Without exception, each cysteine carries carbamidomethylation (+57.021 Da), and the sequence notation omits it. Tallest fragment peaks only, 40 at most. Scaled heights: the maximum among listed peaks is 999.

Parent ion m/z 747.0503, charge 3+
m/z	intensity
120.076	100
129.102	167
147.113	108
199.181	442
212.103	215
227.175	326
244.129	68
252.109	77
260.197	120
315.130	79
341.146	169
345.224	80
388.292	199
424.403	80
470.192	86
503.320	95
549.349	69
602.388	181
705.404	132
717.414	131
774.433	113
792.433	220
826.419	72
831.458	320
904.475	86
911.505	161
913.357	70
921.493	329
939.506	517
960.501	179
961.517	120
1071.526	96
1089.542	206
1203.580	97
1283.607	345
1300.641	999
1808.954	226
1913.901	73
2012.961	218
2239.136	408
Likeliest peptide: ILVNHQSFPNEENDVDKIK
Estimated confidence: 99%
Modifications: none | Formula: C98H155N27O33 | Precursor error: +0.5 ppm | Matched intensity: 87% | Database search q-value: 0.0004 | Protein: Ras-related protein Rab-32 (RAB32, Q13637) | Residues: 192-210 | Taxon: Homo sapiens | Neutral mass: 2238.129 Da | Order not shown by the fragments: N4-Q6
Ion assignments: 129.102: y1-18, 147.113: y1, 199.181: a2, 212.103: internal PN, 227.175: b2, 244.129: internal DK, 252.109: internal NH, 260.197: y2, 341.146: internal PNE, 388.292: y3, 470.192: internal PNEE, 503.320: y4, 602.388: y5, 705.404: b6, 717.414: y6, 774.433: b7-18, 792.433: b7, 831.458: y7, 911.505: a8, 921.493: b8-18, 939.506: b8, 960.501: y8, 1071.526: y9-18, 1089.542: y9, 1203.580: y10, 1283.607: y11-17, 1300.641: y11, 1913.901: y16, 2012.961: y17, 2239.136: precursor

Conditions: Species in the dataset: Homo sapiens and Mus musculus. The proteins had been digested by trypsin. Instrument of acquisition: Q Exactive.